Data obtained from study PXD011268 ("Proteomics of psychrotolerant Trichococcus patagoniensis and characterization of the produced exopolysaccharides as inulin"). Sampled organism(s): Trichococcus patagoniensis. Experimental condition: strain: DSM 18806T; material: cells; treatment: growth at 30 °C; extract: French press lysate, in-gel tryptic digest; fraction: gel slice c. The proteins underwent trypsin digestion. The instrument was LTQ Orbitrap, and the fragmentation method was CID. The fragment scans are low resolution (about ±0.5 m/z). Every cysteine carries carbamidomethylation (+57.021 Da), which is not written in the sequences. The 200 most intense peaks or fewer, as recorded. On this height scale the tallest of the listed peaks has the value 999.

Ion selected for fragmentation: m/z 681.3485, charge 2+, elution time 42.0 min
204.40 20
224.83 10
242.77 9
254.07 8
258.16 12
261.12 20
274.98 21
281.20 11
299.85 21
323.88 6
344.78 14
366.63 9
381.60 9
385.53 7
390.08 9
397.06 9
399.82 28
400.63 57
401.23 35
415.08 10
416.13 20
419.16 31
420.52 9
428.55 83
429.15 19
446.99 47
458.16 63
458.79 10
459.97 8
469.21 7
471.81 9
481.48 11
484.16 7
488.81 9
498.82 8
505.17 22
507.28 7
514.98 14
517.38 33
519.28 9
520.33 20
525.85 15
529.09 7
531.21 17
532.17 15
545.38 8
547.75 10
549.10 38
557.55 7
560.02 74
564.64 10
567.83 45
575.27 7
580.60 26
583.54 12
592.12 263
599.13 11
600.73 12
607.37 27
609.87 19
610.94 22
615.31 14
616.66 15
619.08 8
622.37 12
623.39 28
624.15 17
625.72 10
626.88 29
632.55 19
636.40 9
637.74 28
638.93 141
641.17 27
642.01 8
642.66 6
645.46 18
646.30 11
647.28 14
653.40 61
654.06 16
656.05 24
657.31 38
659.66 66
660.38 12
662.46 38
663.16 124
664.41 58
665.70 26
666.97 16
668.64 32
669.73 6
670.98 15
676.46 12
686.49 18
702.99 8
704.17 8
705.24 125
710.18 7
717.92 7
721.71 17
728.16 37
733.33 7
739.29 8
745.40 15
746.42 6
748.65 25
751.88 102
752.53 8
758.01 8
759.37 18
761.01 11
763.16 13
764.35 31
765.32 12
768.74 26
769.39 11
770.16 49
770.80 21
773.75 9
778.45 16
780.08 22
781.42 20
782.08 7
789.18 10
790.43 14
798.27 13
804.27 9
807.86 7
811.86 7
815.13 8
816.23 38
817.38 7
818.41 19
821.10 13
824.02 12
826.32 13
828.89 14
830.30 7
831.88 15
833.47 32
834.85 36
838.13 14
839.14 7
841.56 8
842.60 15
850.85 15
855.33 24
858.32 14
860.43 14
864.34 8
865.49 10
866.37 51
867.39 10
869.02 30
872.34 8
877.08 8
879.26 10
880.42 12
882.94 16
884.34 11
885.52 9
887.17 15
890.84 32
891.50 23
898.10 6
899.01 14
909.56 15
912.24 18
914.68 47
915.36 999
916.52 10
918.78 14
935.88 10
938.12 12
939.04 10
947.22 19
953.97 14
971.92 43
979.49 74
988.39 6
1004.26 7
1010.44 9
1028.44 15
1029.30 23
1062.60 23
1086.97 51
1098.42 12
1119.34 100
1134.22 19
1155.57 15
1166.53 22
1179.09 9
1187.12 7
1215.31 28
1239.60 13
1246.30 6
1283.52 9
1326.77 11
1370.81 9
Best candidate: ELGFPLLSDDQK (prob. 0.99)
Chemical formula: C61H96N14O21
Mass error: -3.7 ppm
Backbone bonds with an ion: 7 of 11
Protein match: Glycine--tRNA ligase alpha subunit (glyQ, A0A2T5IKB3)
Species: Trichococcus patagoniensis
Annotated peaks:
274.98 → y2 +QK
505.17 → y4 +DD
592.12 → y5 +S
705.24 → y6 +L
915.36 → y8 +PL
458.16 → y8++
1062.60 → y9 +F
1119.34 → y10 +G
299.85 → b3 +ELG
446.99 → b4 +F
657.31 → b6 +PL
770.16 → b7 +L
419.16 → a4
916.52 → y8 M+1